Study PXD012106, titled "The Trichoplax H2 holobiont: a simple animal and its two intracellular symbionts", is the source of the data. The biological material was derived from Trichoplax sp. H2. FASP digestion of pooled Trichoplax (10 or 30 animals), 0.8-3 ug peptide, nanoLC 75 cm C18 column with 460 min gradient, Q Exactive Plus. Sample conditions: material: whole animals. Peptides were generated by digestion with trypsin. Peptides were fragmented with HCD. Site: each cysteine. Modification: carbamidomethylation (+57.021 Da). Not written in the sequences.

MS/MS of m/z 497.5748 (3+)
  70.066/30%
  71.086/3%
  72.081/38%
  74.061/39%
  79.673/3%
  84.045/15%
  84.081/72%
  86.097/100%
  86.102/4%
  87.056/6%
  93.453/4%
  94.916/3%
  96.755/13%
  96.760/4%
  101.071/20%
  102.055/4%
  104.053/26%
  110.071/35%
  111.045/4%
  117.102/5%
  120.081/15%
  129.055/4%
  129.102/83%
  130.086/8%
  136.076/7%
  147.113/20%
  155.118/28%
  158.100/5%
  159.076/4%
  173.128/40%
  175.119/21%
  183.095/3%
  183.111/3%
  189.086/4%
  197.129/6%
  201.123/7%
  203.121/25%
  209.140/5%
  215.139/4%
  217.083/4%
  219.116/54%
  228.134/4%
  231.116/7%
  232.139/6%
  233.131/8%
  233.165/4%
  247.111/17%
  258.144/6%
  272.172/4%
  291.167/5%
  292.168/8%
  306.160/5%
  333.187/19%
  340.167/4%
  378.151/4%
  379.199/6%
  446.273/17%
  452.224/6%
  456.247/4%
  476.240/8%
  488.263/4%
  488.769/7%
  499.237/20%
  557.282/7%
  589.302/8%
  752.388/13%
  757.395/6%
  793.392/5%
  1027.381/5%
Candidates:
1. MVM(+15.99)VQESSHITGR: 0.50
2. M(+15.99)VMVQESSHITGR: 0.45
Source protein: K Homology domain-containing protein (TRIADDRAFT_53440, B3RP85) | Residues: 237-249
Assigned peaks (top candidate):
immonium V: 72.08
immonium T: 74.06
immonium E-H2O: 84.05
immonium L/I: 86.10
immonium Q: 101.07
immonium E: 102.06
immonium M: 104.05
immonium H: 110.07
y1: 175.12
a2: 203.12
b2: 231.12
y2: 232.14
y5²⁺: 292.17
y3: 333.19
b3: 378.15
y7²⁺: 379.20
y4: 446.27
p-CH4SO³⁺: 476.24
y9-NH3²⁺: 499.24
y10²⁺: 557.28
y7: 757.40